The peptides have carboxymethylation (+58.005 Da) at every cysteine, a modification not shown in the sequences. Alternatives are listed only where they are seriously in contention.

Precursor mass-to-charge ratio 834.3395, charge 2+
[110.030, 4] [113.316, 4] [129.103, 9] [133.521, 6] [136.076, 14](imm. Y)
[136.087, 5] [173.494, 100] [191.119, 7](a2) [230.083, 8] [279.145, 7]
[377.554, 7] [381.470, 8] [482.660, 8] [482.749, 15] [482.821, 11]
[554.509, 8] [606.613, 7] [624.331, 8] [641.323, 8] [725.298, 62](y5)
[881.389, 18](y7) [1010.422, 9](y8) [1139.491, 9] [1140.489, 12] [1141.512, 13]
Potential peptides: {"AFYM[Oxidation]EEGVPYCER": "90%"}
Elemental formula: C73H102N16O25S2 | Calculated monoisotopic mass: 1666.6643 Da | Share of listed intensity explained: 30% | Cleavages seen: 3 of 12 | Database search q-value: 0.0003 | Protein: PDZ and LIM domain protein 7 (PDLIM7, Q9NR12) | Location: 378-390 | Species: Homo sapiens | Observed mass: 1666.664 Da

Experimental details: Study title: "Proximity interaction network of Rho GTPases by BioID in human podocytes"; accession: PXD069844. Organism of origin: Homo sapiens. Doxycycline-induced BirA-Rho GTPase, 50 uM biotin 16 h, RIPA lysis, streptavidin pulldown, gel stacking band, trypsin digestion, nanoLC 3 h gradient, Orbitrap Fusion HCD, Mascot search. Recorded for this sample: material: immortalized podocytes, streptavidin pulldown; treatment: BioID bait Rac1; genotype: wild type. Digestion of the proteins employed trypsin. Data were collected on Orbitrap Fusion.